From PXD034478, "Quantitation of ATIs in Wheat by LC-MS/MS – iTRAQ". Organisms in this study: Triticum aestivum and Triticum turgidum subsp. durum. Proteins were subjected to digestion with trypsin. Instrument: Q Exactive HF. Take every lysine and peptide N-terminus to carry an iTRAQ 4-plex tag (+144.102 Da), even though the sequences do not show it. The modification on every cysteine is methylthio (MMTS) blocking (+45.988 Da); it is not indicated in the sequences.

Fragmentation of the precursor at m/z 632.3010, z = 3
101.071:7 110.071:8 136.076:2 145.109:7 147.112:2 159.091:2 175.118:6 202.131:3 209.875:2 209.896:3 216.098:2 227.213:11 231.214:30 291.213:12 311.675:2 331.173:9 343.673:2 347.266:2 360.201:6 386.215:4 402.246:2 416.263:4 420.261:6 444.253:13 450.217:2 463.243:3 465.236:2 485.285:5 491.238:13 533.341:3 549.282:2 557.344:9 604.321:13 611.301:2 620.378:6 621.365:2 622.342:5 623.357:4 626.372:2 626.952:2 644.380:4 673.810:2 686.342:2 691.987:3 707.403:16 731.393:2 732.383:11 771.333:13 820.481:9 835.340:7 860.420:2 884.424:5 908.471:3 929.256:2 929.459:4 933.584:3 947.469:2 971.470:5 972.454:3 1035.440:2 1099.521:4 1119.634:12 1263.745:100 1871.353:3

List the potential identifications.
SQMLQQSICHVM[Oxidation]QR
How sure: confident, 99%
Other candidates: none found

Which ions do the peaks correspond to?
101.071 [Imm-Q], 110.071 [Imm-H], 145.109 [intact tag], 175.118 [y_1], 311.675 [y_5-CH4SO++], 343.673 [y_5++], 360.201 [b_2], 386.215 [y_3-CH4SO], 450.217 [y_3], 463.243 [a_3], 485.285 [y_4-CH4SO], 491.238 [b_3], 549.282 [y_4], 604.321 [b_4], 622.342 [y_5-CH4SO], 673.810 [b_10++], 686.342 [y_5], 732.383 [b_5], 771.333 [y_6-CH4SO], 835.340 [y_6], 884.424 [y_7-CH4SO], 929.459 [b_7-H2O], 947.469 [b_7], 1035.440 [y_8]
Probably co-isolated: GELLSSIEK [z=2] - 291.213 [y_1], 331.173 [b_2], 533.341 [y_3], 557.344 [b_4], 620.378 [y_4], 707.403 [y_5]